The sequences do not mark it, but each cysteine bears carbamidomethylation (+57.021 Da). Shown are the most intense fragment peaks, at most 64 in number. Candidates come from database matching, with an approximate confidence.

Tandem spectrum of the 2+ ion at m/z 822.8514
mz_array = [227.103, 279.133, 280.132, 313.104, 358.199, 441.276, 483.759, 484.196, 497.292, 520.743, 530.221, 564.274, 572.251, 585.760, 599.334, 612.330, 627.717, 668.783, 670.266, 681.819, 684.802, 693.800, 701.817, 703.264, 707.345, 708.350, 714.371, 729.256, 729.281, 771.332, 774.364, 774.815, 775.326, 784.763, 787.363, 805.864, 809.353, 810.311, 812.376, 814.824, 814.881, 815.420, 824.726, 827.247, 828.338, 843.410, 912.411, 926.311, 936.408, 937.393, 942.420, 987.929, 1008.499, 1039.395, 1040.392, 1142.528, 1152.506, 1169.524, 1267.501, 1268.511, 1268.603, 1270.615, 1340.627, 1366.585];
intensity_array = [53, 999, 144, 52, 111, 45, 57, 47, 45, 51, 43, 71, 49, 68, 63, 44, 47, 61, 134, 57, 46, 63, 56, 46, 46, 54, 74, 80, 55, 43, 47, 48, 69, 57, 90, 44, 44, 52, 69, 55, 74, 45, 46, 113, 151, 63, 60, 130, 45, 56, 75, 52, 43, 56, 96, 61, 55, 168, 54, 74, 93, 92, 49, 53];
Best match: VEVIGTDES(+79.97)QEVPY
Certainty: 0.85
Could also be: none of these (prob. 0.15)
Calculated monoisotopic mass: 1643.6968 Da; Mass error: -5.2 ppm; Matched intensity: 33%; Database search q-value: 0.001; Source protein: Mucin-5AC (MUC5AC, P98088); Position in protein: 980-993; Species: Homo sapiens; Cleavage: one end was not made by the enzyme; Stretches of unproven order: V1-I4, G5-T6, S9-E11, P13-Y14
Matched peaks:
279.133 → y2
1169.524 → b11-H3PO4
1268.603 → b12-H3PO4
714.371 → b7
1268.511 → b11 M+1
599.334 → b6
843.410 → b8
1267.501 → b11
1366.585 → b12
441.276 → b4
815.420 → a8

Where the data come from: Biological source: Homo sapiens. Tissue ground in liquid nitrogen, Triton X-100 lysis, TCA precipitation, trypsin digestion; IMAC phosphopeptide enrichment for phosphoproteome; nanoElute nanoLC on 25 cm C18 column, timsTOF Pro in PASEF mode. The proteins underwent trypsin digestion.